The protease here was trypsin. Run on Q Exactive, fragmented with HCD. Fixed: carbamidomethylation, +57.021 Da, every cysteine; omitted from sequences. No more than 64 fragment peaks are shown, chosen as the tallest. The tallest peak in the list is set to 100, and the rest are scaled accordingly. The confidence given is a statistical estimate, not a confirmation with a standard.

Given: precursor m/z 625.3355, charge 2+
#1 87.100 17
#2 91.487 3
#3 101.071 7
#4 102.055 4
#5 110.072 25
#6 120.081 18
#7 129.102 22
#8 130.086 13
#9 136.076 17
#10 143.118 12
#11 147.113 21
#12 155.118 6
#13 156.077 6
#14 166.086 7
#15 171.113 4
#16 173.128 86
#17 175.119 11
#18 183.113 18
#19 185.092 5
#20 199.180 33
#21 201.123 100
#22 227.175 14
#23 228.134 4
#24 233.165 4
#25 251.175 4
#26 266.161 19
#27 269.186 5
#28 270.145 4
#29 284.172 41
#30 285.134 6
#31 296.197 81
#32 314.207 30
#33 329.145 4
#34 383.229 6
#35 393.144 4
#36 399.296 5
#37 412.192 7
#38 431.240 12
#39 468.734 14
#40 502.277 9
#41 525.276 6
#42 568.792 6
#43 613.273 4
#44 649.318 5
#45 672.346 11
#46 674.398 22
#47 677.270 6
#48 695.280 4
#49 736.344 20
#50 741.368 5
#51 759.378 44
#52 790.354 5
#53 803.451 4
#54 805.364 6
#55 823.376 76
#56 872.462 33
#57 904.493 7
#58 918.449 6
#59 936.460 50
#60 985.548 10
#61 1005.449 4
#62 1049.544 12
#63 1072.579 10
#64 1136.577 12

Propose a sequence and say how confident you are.
ISILSSM[Oxidation]AFHK
Estimated probability: 0.99
Next best: none

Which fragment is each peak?
b2 at 201.123 | a2 at 173.128 | b3-H2O at 296.197 | y7 at 823.376 | y8 at 936.460 | y7-CH4SO at 759.378 | y2 at 284.172 | y8-CH4SO at 872.462 | IL-CO internal at 199.180 | b3 at 314.207 | Imm-H at 110.072 | y1-H2O at 129.102 | y1 at 147.113 | y6 at 736.344 | y2-H2O at 266.161 | b2-H2O at 183.113 | Imm-F at 120.081 | y8++ at 468.734 | IL internal at 227.175 | y1-NH3 at 130.086 | y3 at 431.240 | y9 at 1049.544 | y10 at 1136.577 | y6-CH4SO at 672.346 | y9-CH4SO at 985.548 | y10-CH4SO at 1072.579 | y4 at 502.277 | y7++ at 412.192 | y7-H2O at 805.364 | y9++ at 525.276 | FH internal at 285.134 | y8-H2O at 918.449 | y10++ at 568.792 | y5 at 649.318 | SSM[Oxidation]A internal at 393.144

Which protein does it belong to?
Homoserine dehydrogenase (Cthe_0290, A3DC50, Acetivibrio thermocellus), residues 206 to 216.

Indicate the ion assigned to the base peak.
Peak at m/z 201.123, assigned b2: the first 2 residues (IS), charge 1+.

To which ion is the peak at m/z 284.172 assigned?
Peak at m/z 284.172, assigned y2: the last 2 residues (HK), charge 1+.